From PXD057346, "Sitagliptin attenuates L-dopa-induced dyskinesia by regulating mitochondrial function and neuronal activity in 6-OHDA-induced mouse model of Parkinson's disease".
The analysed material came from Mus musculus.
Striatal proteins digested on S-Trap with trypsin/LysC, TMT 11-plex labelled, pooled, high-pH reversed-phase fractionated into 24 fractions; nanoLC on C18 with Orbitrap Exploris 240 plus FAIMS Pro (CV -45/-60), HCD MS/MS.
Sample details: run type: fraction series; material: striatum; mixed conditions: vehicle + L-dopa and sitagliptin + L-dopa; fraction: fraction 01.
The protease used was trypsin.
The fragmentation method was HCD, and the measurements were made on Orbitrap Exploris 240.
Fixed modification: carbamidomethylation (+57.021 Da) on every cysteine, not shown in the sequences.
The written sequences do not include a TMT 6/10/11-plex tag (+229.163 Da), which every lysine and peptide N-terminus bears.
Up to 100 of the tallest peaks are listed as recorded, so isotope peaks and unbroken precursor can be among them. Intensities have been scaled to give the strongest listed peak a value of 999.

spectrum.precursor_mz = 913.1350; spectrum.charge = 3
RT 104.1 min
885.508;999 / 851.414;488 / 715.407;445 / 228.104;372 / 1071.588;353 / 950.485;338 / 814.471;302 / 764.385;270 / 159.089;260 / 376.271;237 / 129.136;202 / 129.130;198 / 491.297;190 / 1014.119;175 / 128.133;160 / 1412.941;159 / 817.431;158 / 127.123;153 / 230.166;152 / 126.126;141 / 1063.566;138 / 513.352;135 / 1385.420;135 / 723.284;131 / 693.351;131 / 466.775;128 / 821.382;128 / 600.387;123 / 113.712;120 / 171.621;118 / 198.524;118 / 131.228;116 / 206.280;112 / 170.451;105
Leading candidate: LGISDVAWSSDSNLLVSASDDK
P(correct): 0.99
Mods: only the fixed ones; Formula: C113[13C]8H195N27[15N]2O42; Mass error: -14.3 ppm; Bond coverage: 13 of 21; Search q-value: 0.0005; Neutral mass: 2736.383 Da; Order not shown by the fragments: L1-I3, S9-L14, S19-D20
Assigned peaks:
* 885.508 = b(7)+
* 851.414 = y(6)+
* 715.407 = b(5)+
* 1071.588 = b(8)+
* 950.485 = y(7)+
* 814.471 = b(6)+
* 764.385 = y(5)+
* 159.089 = immonium W
* 376.271 = y(1)+
* 129.136 = tag reporter
* 129.130 = tag reporter
* 491.297 = y(2)+
* 128.133 = tag reporter
* 127.123 = tag reporter
* 230.166 = intact tag
* 126.126 = tag reporter
* 1063.566 = y(8)+
* 513.352 = b(3)+
* 693.351 = y(4)+
* 600.387 = b(4)+